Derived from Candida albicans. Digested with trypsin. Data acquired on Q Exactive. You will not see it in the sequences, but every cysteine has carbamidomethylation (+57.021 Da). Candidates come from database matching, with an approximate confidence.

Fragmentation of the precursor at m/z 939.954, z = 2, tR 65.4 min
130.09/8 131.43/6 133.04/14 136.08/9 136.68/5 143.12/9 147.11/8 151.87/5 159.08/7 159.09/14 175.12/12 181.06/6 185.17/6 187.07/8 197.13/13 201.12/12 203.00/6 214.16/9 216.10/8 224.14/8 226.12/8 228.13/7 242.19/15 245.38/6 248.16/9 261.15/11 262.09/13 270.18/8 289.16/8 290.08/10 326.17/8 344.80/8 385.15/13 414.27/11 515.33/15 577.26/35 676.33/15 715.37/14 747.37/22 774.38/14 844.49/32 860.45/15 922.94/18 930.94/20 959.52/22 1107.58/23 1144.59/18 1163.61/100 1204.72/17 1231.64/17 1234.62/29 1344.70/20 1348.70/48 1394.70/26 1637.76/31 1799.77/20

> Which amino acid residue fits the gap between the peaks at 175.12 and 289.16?
The difference is 114.04, which corresponds to asparagine (N), residue mass 114.04.

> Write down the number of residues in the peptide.
Peptide length = 16 residues.

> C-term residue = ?
Residue: arginine (R).

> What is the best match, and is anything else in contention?
  QLCENAGFDSIELLNR | 99%

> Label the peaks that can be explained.
mz,ion
1163.61,y_10+
1348.70,y_12+
844.49,y_7+
1637.76,y_14+
959.52,y_8+
930.94,precursor-H2O++
515.33,y_4+
133.04,imm C(cam)
385.15,b_3-NH3+
175.12,y_1+
214.16,a_2+
289.16,y_2+
224.14,b_2-H2O+

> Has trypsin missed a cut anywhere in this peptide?
Zero missed sites.

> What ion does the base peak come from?
Assignment for m/z 1163.61: y_10+, i.e. the last 10 residues (GFDSIELLNR), charge 1+.

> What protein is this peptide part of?
T-complex protein 1 subunit eta (CCT7, Q59YH4), residues 456 to 471.

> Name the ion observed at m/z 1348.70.
What appears at m/z 1348.70 is y_12+, namely the last 12 residues (NAGFDSIELLNR), charge 1+.